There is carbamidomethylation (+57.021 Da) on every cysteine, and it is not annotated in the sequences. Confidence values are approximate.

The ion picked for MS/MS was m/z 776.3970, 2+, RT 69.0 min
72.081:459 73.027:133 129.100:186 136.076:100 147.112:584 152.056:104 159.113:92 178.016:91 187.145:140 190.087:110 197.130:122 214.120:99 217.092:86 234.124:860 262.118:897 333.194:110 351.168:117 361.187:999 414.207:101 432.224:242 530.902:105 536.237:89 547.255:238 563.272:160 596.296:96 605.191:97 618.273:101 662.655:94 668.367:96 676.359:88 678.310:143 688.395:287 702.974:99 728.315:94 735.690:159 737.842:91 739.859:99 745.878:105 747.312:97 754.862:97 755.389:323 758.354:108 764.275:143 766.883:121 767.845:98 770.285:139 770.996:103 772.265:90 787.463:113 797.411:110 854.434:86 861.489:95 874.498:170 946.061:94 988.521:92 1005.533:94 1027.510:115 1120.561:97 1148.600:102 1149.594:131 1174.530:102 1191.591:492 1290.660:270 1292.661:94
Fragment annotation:
  72.08 immonium V
  129.10 y1-H2O
  147.11 y1
  234.12 a2
  262.12 b2
  333.19 a3
  361.19 b3
  414.21 b4-H2O
  432.22 b4
  547.26 b5
  596.30 y10++
  688.40 y5
  747.31 b7-H2O
  787.46 y6
  874.50 y7
  988.52 y8-NH3
  1005.53 y8
  1120.56 y9
  1191.59 y10
  1290.66 y11
Peptide call: NFVADMSVEQLK(+43.01)K
Estimated probability: 0.80
Other contenders: none
Measured neutral mass: 1550.779 Da

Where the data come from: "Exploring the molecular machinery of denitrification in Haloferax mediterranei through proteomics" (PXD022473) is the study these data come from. Biological source: Haloferax mediterranei ATCC 33500. Experimental condition: strain: R-4 (ATCC 33500); material: membrane fraction (detergent micelles); genotype: wild type; treatment: anaerobic with 50 mM nitrate (denitrifying); time: 6 days anaerobic incubation; medium: 20% salt water with 0.5% yeast extract; extract: Triton X-100 solubilised membrane proteins; method: reversed-phase peptide LC, positive ESI QTOF, Auto MS/MS. Proteins were proteolysed with trypsin. Ion dissociation was performed by CID.